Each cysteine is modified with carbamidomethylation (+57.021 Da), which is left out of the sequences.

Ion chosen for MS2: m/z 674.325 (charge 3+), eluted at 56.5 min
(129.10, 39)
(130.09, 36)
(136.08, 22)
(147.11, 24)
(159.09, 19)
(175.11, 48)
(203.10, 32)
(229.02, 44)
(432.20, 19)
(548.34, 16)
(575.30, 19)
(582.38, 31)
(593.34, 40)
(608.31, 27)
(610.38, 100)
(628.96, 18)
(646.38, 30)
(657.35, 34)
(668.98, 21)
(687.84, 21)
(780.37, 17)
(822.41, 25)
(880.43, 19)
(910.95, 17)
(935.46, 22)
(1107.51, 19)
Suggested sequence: TTTGTWAETHIVDSPNYK
Confidence in the match: strong, 90%
Formula: C89H133N23O31; Share of listed intensity explained: 41%; Source protein: Receptor-type tyrosine-protein phosphatase T (PTPRT, O14522); Protein positions: 329-346; Neutral mass: 2019.953 Da; Order taken from the database: T3-T5, W6-H10, V12-D13, S14-Y17
Fragment matches:
(129.10, 39) [y1-H2O]
(130.09, 36) [y1-NH3]
(136.08, 22) [Y immonium]
(147.11, 24) [y1]
(159.09, 19) [W immonium]
(175.11, 48) [a2]
(203.10, 32) [b2]
(229.02, 44) [?]
(432.20, 19) [?]
(548.34, 16) [?]
(575.30, 19) [?]
(582.38, 31) [?]
(593.34, 40) [?]
(608.31, 27) [y5]
(610.38, 100) [?]
(628.96, 18) [?]
(646.38, 30) [?]
(657.35, 34) [?]
(668.98, 21) [?]
(687.84, 21) [?]
(780.37, 17) [y13++]
(822.41, 25) [y7]
(880.43, 19) [?]
(910.95, 17) [?]
(935.46, 22) [y8]
(1107.51, 19) [?]

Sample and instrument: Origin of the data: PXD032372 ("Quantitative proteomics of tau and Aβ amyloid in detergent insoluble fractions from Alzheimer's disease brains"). Sample: Homo sapiens. Sample details: material: frontal cortex; clinical group: Alzheimer's disease. Digestion protease: trypsin. Spectra were acquired by HCD fragmentation; the instrument was Orbitrap Eclipse.